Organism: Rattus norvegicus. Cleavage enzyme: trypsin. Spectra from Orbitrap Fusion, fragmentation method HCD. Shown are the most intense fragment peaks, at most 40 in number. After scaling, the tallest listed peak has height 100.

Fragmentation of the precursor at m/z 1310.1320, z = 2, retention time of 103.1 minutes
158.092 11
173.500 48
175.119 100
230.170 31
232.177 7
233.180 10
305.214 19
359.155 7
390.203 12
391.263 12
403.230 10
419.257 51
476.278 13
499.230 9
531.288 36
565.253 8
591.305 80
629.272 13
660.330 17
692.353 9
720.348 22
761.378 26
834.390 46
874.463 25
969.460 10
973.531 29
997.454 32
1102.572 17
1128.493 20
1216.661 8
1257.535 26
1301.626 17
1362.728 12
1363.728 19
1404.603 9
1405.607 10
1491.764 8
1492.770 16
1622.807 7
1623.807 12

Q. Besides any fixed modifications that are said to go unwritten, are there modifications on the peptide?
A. Yes. Mods: a TMTpro tag on the N-terminus.

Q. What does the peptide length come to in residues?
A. The peptide is 19 residues long.

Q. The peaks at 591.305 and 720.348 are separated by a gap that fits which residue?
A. The difference is 129.043, which corresponds to glutamate (E), residue mass 129.043.

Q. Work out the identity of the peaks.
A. 175.119 [y1 +R] | 403.230 [y3 +LD] | 531.288 [y4 +Q] | 660.330 [y5 +E] | 761.378 [y6 +T] | 874.463 [y7 +L] | 973.531 [y8 +V] | 1102.572 [y9 +E] | 1362.728 [y11 +FL] | 1491.764 [y12 +E] | 1622.807 [y13 +M] | 419.257 [b1 +[+304.2071]-N] | 476.278 [b2 +G] | 591.305 [b3 +D] | 720.348 [b4 +E] | 834.390 [b5 +N] | 997.454 [b6 +Y] | 1128.493 [b7 +M] | 1257.535 [b8 +E] | 1404.603 [b9 +F] | 158.092 [y1-NH3] | 391.263 [a1] | 692.353 [a4] | 969.460 [a6] | 1301.626 [precursor-NH3++] | 359.155 [internal TEQ] | 390.203 [internal EFL] | 305.214 [intact tag] | 1363.728 [y11 M+1] | 1405.607 [b9 M+1] | 1623.807 [y13 M+1]

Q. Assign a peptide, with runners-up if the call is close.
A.
#1 [+304.2071]-NGDENYMEFLEVLTEQLDR (very high, 99%)

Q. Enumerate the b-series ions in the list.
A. b1, b2, b3, b4, b5, b6, b7, b8 and b9.